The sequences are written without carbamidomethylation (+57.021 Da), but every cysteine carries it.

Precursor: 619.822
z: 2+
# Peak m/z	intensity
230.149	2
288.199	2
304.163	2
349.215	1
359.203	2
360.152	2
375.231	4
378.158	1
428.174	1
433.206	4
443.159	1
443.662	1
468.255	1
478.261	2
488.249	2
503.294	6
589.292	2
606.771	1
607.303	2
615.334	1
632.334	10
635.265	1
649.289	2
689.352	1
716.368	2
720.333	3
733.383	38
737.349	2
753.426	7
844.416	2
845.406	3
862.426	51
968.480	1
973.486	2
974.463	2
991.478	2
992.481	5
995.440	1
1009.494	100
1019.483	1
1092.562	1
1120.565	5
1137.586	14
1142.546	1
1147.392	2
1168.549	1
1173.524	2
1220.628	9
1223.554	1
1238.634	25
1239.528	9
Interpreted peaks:
mz,ion
230.15,b2
288.20,y2
304.16,b5 2+
359.20,b3-H2O
375.23,y3
488.25,b4-H2O
503.29,y4
589.29,b5-H2O
607.30,b5
632.33,y5
716.37,y6-NH3
733.38,y6
844.42,y7-H2O
845.41,y7-NH3
862.43,y7
991.48,y8-H2O
992.48,y8-NH3
1009.49,y8
1120.57,y9-NH3
1137.59,y9
1238.63,prec
Proposed sequence: TKFETEQSLR - near certain
Monoisotopic mass: 1237.6303 Da | Intensity explained: 81% | Stretches of unproven order: L9-R10

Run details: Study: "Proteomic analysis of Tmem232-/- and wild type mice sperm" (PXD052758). The sample originates from Mus musculus. Recorded for this sample: material: sperm from caudal epididymis; time: 8 weeks old; multiplexed genotypes: Tmem232 knockout and wild type. Digestion protease: trypsin. The spectra were recorded on timsTOF Pro. Multiply charged fragments may be listed at their singly charged m/z, since the data were charge-deconvoluted.